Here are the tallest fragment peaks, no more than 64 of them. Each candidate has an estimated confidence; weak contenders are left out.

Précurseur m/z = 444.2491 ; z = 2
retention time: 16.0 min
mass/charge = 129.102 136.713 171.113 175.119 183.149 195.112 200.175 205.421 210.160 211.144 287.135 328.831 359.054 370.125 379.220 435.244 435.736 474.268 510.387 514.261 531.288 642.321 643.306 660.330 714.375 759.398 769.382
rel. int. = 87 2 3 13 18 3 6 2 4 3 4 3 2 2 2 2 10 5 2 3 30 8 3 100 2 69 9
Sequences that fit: {"KVEGGLER": "99%"}
Mods: none
Theoretical neutral mass: 886.4872 Da
Precursor error: -4.0 ppm
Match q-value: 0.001
Explained peaks:
int(GL) 171.113
y1 175.119
a2 200.175
b2-H2O 210.160
b2-NH3 211.144
y2-NH3 287.135
p-H2O²⁺ 435.244
p-NH3²⁺ 435.736
y4 474.268
y5-NH3 514.261
y5 531.288
y6-H2O 642.321
y6-NH3 643.306
y6 660.330
y7 759.398

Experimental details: The analysed material came from Marchantia polymorpha. Proteins were subjected to digestion with trypsin. Run on Orbitrap Exploris 480, fragmented with HCD.